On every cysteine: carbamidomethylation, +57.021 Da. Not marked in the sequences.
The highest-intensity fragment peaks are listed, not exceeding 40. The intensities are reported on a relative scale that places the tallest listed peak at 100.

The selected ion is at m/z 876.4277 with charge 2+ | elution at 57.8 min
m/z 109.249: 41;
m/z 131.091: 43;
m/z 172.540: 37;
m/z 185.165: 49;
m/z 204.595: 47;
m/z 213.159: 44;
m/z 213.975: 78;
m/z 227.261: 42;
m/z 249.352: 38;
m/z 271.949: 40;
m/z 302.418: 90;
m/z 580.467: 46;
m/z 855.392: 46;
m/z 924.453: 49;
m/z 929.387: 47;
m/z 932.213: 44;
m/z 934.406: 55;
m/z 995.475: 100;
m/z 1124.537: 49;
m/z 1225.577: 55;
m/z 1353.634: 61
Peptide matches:
1. VLGEGATEAEISMTSTR	probable
Modifications: none
Molecular formula: C71H122N20O29S
Bond coverage: 6 of 16
Source protein: Protein AMBP (AMBP, P02760)
Protein's organism: Homo sapiens
Measured neutral mass: 1750.841 Da
Order taken from the database: V1-L2, G3-E4, G5-A6, E10-R17
Fragment annotation: y9 995.475, y13 1353.634, y11 1225.577, y8 924.453, y10 1124.537, a2 185.165, b2 213.159

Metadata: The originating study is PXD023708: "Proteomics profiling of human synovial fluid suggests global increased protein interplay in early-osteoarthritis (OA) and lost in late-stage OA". The material is from Homo sapiens. Sample details: material: synovial fluid; clinical group: knee osteoarthritis. Enzyme: trypsin. The measurements used Q Exactive HF-X as the mass spectrometer and HCD for fragmentation.